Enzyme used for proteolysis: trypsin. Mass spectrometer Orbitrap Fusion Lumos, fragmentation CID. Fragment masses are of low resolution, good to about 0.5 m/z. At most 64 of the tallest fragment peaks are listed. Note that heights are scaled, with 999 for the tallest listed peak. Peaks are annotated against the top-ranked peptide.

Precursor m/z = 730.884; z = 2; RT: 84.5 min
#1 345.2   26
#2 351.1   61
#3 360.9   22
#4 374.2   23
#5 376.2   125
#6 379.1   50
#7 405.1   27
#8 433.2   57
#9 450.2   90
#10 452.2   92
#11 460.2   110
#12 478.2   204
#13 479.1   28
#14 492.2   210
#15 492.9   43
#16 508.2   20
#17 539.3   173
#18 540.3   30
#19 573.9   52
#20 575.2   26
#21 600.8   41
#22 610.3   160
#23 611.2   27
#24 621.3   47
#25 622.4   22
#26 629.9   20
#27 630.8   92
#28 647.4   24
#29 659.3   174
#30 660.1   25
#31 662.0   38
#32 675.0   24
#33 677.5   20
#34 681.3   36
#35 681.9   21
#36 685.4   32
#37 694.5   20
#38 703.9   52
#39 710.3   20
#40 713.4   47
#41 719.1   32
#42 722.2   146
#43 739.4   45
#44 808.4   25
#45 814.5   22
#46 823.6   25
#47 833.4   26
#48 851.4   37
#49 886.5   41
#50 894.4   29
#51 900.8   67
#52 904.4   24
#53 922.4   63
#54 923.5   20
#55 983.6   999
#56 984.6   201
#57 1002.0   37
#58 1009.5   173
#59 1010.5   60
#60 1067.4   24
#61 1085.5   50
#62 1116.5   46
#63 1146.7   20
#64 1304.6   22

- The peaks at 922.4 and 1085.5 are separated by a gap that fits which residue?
  With a residue mass of 163.1, tyrosine (Y) matches the gap of 163.1.

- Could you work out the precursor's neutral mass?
  The calculation (m/z − 1.00728) × 2 returns 1459.753 Da.

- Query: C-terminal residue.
  Residue: lysine (K).

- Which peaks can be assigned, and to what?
  - y6, 983.6
- y6^2, 492.2
- b5, 478.2
- y6 isotope, 984.6
- y2, 539.3
- y3, 610.3
- y1, 376.2
- b5-18, 460.2
- y9^2, 630.8
- a5, 450.2
- b9, 922.4
- y7^2, 573.9
- b10, 1085.5
- y4, 739.4
- y5, 886.5
- b8, 851.4
- y10^2, 681.3
- y2 isotope, 540.3
- a9, 894.4
- b5 isotope, 479.1
- y3 isotope, 611.2
- b6, 575.2
- b8-18, 833.4
- b10-18, 1067.4
- b9-18, 904.4
- b9 isotope, 923.5

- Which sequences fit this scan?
  VTGGYPFEAYK[TMT6plex]
Estimated confidence: very high
Alternative assignments: none

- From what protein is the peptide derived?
  Ubiquitin-like modifier-activating enzyme 6 (UBA6, A0AVT1), residues 912 to 922.

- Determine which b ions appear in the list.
  b5, b6, b8, b9 and b10.

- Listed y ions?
  y1, y2, y3, y4, y5, y6, y7, y9 and y10.

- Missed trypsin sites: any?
  None.